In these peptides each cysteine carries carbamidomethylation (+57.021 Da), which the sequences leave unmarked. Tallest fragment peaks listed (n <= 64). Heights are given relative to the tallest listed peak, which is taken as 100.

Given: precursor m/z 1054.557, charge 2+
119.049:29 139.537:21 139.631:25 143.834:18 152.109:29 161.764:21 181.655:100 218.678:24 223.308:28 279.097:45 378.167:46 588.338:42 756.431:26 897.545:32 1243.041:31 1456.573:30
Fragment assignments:
588.34: y6
897.55: y9
279.10: b2
378.17: b3
Proposed sequence: YDVMVTAAGGVFPLVALAEGK
Conf.: low, 60%
Precursor neutral mass: 2107.099 Da

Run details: Taxon: Mycobacterium tuberculosis H37Rv. The digestion used trypsin. The peptides were measured on Orbitrap Eclipse.